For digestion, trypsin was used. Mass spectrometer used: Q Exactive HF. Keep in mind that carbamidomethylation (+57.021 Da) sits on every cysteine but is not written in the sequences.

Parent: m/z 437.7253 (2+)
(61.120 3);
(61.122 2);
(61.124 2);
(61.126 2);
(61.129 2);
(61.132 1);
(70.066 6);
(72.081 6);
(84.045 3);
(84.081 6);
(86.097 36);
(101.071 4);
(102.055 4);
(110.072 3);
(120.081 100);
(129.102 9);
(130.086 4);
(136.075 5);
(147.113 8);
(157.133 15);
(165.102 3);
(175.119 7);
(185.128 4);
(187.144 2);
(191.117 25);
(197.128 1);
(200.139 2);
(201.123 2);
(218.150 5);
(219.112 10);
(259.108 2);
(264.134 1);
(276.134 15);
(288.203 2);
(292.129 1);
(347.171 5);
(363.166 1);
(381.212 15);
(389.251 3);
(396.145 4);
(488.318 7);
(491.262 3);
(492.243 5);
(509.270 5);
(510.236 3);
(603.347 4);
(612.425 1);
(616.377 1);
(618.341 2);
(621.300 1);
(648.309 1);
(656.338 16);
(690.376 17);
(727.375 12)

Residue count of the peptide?
Its length is 7 residues.

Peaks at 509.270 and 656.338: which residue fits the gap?
The gap comes to 147.068. The residue that fits is phenylalanine (F), residue mass 147.068.

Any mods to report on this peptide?
No, there is none to report.

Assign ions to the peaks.
147.113: y1 +K, 218.150: y2 +A, 381.212: y3 +Y, 509.270: y4 +Q, 656.338: y5 +F, 727.375: y6 +A, 219.112: b2 +FA, 129.102: y1-H2O, 130.086: y1-NH3, 200.139: y2-H2O, 201.123: y2-NH3, 491.262: y4-H2O, 492.243: y4-NH3, 191.117: a2, 264.134: int. QY-CO, 276.134: int. FQ, 292.129: int. QY, 347.171: int. AFQ, 363.166: int. QYA, 510.236: int. AFQY, 84.045: Q-NH3 immonium, 84.081: K-NH3 immonium, 101.071: Q immonium, 120.081: F immonium, 136.075: Y immonium

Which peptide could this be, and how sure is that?
FAFQYAK
Est. probability: 0.99
Probably mixed in: ALSDVLTR, charge 2, m/z 437.75; its peaks: 175.119: y1, 185.128: b2, 389.251: y3, 488.318: y4, 603.347: y5, 690.376: y6